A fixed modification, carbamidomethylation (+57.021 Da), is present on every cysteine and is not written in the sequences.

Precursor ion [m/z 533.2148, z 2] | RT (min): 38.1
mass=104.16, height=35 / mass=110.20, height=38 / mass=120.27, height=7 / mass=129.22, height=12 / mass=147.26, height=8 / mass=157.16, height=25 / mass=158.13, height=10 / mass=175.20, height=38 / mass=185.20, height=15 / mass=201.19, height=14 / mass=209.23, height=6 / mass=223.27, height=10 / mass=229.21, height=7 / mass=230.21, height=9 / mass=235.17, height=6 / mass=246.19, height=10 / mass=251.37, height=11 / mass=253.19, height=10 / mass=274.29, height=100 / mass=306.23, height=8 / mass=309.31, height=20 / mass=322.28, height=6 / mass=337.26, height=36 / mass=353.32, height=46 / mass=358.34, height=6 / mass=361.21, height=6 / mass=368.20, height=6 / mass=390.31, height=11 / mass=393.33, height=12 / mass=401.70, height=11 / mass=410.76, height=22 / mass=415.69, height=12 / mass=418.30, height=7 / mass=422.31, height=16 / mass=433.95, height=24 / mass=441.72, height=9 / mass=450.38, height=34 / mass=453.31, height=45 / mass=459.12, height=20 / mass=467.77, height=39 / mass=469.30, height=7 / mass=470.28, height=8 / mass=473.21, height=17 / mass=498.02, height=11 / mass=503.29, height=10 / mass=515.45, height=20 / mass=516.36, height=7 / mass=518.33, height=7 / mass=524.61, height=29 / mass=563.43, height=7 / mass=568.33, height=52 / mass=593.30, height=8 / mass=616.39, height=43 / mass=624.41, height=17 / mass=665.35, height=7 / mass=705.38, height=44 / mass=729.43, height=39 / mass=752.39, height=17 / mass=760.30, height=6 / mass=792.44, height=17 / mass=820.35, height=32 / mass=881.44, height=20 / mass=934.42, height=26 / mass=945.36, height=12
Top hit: MNDHDFMR
Conf.: near certain, 99%
Chemical formula: C43H64N14O14S2; Monoisotopic mass: 1064.4168 Da; Error: -1.6 ppm; Explained intensity: 37%; Bonds covered: 7 of 7; Order not fixed by the main ion series: none
Peak labels:
  175.20 y1
  306.23 y2
  453.31 y3
  568.33 y4
  705.38 y5
  353.32 y5++
  820.35 y6
  410.76 y6++
  934.42 y7
  467.77 y7++
  246.19 b2
  361.21 b3
  760.30 b6
  157.16 y1-H2O
  229.21 b2-NH3
  470.28 a4
  110.20 H immonium
  120.27 F immonium

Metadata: Experimental condition: organism: Salmonella enterica serovar Typhimurium; material: cells; medium: M9CA medium with glucose. The protease used was trypsin. Instrument used: Orbitrap Fusion Lumos. Fragment tolerance: 0.5 m/z.